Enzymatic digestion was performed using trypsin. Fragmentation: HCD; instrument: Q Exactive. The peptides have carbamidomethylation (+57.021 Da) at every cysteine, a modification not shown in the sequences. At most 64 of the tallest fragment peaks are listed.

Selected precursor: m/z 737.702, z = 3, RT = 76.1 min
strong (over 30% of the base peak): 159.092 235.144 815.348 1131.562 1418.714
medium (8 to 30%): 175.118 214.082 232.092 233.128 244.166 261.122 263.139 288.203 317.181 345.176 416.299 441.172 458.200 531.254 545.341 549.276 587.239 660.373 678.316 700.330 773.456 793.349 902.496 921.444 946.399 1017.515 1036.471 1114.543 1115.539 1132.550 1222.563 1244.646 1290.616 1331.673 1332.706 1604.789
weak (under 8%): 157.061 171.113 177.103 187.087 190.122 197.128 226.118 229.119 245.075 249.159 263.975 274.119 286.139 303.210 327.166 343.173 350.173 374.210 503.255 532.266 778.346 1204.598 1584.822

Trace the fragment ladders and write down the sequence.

The neutral mass is 2210.084 Da for the 3+ precursor at m/z 737.702.

With water plus a proton (19.018) as the starting point, the y ladder from the C-terminus reads:
y2 303.210: +284.192 = perhaps K + R (order unknown)
y3 416.299: +113.089 = L/I
y4 545.341: +129.042 = E
y5 660.373: +115.032 = D
y6 773.456: +113.083 = L/I
y7 902.496: +129.040 = E
y8 1017.515: +115.019 = D
y9 1131.562: +114.047 = N
y10 1244.646: +113.084 = L/I
y11 1331.673: +87.027 = S
y12 1418.714: +87.041 = S
y13 1604.789: +186.075 = W
Final y -> MH+: 606.30 = an unassigned stretch

b series, reading in from the N-terminus, initial value a proton (1.007):
b2 263.139: +262.132 = perhaps V + Y (order unknown)
b3 350.173: +87.034 = S

Joining the ladders at b 350.173 and y 1604.789: 257.14 = perhaps E + K, or R + T (order unknown)

What the steps support is [gap 262.132]S[gap 257.14]WSSLNDELDEL[gap 284.192]; they leave the rest open. Leu and Ile weigh the same, so both are written L.

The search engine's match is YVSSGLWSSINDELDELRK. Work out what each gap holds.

YV weighs 262.132, for the gap of 262.132.
SGL weighs 257.138, for the gap of 257.14.
RK weighs 284.196, for the gap of 284.192.
The peptide's calculated mass is 2210.086 Da.

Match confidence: 99%
Peaks accounted for: a2 (235.144), W immonium (159.092), y12 (1418.714), y9 (1131.562), y7 (902.496), int SSG-H2O (214.082), y4 (545.341), y11 (1331.673), b2 (263.139), y8 (1017.515), int SSG (232.092), y13 (1604.789), y10 (1244.646), y3 (416.299), y6 (773.456), int SSGL (345.176), y9-NH3 isotope (1115.539), y5 (660.373), y9-NH3 (1114.543), y2 (303.210), int WS (274.119), int DE (245.075), int LD (229.119), b3 (350.173), int GL (171.113)